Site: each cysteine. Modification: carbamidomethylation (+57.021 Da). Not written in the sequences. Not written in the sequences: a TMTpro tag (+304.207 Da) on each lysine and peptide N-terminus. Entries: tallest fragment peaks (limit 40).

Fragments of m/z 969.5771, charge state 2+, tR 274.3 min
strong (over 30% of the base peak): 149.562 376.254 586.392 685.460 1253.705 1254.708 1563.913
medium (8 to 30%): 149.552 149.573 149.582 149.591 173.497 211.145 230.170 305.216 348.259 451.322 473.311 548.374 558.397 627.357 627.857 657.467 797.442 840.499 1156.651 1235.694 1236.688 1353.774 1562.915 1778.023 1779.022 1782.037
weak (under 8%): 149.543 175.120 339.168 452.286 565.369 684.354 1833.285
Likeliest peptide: APLVPPGSPVVNALFR (fairly high, 90%)
Elemental formula: C85[13C]7H149N21[15N]2O22
Error: -1.4 ppm
Share of listed intensity explained: 71%
Bonds covered: 6 of 15
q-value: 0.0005
From protein: Inositol-3-phosphate synthase 1 (Isyna1, Q9JHU9)
Neutral mass: 1937.140 Da
Ions assigned: 1254.708 = y12 iso1, 376.254 = b1, 1253.705 = y12, 685.460 = b4, 1563.913 = y15 iso1, 586.392 = b3, 1562.915 = y15, 348.259 = a1, 305.216 = whole tag, 1156.651 = y11, 627.857 = y12²⁺ iso1, 1236.688 = y12-NH3, 627.357 = y12²⁺, 558.397 = a3, 657.467 = a4, 1235.694 = y12-H2O, 473.311 = b2, 211.145 = internal-PL, 339.168 = internal-PPGS, 175.120 = y1

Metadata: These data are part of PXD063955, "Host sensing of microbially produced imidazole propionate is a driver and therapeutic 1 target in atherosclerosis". This sample is of Mus musculus origin. Proteins were proteolysed with trypsin. MS2 spectra: HCD, acquired on Orbitrap Fusion.